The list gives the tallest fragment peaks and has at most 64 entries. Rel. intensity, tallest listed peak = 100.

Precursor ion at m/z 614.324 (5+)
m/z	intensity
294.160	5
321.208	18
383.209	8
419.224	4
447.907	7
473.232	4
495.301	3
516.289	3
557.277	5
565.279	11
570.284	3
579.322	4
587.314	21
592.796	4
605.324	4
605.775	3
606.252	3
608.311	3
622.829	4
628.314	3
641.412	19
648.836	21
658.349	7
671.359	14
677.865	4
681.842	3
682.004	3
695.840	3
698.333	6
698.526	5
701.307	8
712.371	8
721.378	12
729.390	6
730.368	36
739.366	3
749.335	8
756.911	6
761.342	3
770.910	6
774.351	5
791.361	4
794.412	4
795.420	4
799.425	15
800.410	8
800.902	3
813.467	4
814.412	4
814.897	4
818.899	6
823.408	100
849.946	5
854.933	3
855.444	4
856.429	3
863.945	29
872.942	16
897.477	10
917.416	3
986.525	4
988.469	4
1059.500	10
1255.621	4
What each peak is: 641.412: y5, 321.208: y5²⁺, 813.467: y7, 579.322: y11²⁺, 622.829: y12²⁺, 671.359: y13²⁺, 447.907: y13³⁺, 814.412: y24³⁺, 677.865: b12²⁺, 721.378: b13²⁺, 770.910: b14²⁺, 799.425: b15²⁺, 863.945: b16²⁺, 712.371: b13-H2O²⁺, 854.933: b16-H2O²⁺, 855.444: b16-NH3²⁺, 495.301: int PRLQ
Suggested sequence: TLRQQTSSRPQASVGEPSSSGLGDPRLQK - fairly high, 90%
Monoisotopic mass: 3066.5806 Da
Explained intensity: 29%
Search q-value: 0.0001
From protein: Zinc finger CCCH domain-containing protein 4 (Zc3h4, Q6ZPZ3)
Location: 832-860

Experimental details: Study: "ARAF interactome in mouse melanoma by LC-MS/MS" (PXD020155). The material is from Mus musculus. Experimental condition: strain: NRAS-mutated mouse melanoma cells; material: cultured melanoma cells; medium: HAM F-12 with 10% fetal bovine serum; extract: anti-ARAF immunoprecipitation, on-bead tryptic digest. Cleavage enzyme: trypsin. Precursors were fragmented using HCD; instrument: Q Exactive HF-X.